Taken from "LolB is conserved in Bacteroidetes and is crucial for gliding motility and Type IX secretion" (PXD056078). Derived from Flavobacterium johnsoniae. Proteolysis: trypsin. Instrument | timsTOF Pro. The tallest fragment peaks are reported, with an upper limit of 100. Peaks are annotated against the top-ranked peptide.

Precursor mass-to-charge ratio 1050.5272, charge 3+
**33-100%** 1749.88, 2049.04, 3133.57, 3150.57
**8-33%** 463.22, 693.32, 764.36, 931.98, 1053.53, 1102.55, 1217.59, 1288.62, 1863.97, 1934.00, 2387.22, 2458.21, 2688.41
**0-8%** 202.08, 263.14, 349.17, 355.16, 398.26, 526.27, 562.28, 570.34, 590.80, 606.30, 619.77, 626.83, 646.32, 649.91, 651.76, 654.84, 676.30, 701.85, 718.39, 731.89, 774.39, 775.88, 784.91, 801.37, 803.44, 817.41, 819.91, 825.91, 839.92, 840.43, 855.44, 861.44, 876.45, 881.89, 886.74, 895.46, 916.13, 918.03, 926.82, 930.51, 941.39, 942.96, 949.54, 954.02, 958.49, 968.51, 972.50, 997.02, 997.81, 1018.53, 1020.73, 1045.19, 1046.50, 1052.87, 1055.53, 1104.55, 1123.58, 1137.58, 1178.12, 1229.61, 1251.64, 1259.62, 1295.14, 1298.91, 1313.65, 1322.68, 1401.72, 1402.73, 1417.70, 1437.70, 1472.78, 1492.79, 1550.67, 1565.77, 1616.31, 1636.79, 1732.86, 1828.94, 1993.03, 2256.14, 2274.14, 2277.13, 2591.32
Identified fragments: 349.17: y3 +SDK, 463.22: y4 +N, 562.28: y5 +V, 693.32: y6 +M, 764.36: y7 +A, 1102.55: y11, 398.26: b4, 590.80: b11++, 1251.64: b12 +A, 1322.68: b13 +A, 718.39: b14++ +I, 775.88: b15++ +D, 839.92: b16++ +Q, 1749.88: b17 +A, 931.98: b18++ +I, 1934.00: b19 +A, 676.30: y6-NH3, 1732.86: b17-NH3, 958.49: b19-H2O++, 2256.14: b23-NH3
Candidate peptides: {"IAGRPEQAEVEAAIDQAIANGPALAMVNSDK": 0.99}
Modified residues: none | Elemental formula: C133H221N39O47S | Calculated mass: 3148.5823 Da | Precursor mass error: -7.1 ppm | Explained intensity: 27% | Cleavages seen: 16 of 30 | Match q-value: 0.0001 | From protein: Isocitrate dehydrogenase [NADP] (SAMN05444388_10679, A0A1M5PWD0) | Protein's organism: Flavobacterium johnsoniae | Order not fixed by the main ion series: I1-R4, P5-E11, G21-L24, S29-K31